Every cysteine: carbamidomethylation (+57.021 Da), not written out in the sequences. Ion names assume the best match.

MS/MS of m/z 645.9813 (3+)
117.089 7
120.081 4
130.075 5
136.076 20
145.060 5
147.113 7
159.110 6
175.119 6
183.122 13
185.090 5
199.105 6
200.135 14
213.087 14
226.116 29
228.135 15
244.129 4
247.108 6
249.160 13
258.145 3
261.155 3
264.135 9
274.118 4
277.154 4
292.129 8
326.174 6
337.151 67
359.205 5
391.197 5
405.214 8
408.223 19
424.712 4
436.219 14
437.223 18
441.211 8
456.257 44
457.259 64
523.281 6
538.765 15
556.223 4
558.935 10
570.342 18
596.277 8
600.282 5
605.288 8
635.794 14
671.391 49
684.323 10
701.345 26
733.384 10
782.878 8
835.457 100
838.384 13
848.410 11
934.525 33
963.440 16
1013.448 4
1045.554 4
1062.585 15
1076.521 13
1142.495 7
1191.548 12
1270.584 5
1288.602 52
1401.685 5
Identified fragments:
136.076 → imm. Y
145.060 → b2
147.113 → y1
226.116 → b3-H2O
244.129 → b3
258.145 → y2-H2O
391.197 → internal-VQY
405.214 → internal-QYL
424.712 → y7^2+
538.765 → y9^2+
556.223 → internal-PDLDD
596.277 → y10^2+
605.288 → y5
635.794 → y11-H2O^2+
684.323 → internal-PDLDDK
701.345 → y12^2+
733.384 → y6
782.878 → y13^2+
848.410 → y7
963.440 → y8
1076.521 → y9
1191.548 → y10
1270.584 → y11-H2O
1288.602 → y11
1401.685 → y12
Sequence: GSVQYLPDLDDKNSQEK
Assignment confidence: confident
Mods: none; Precursor error: -0.0 ppm; Matched intensity: 32%; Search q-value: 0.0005; Protein: Fetuin-B (FETUB, Q9UGM5); Measured neutral mass: 1934.922 Da

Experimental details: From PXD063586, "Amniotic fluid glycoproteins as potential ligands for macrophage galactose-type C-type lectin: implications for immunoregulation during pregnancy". This one is from Homo sapiens. The sample: material: amniotic fluid. Digestion of the proteins employed trypsin. Acquisition was done on Orbitrap Exploris 480.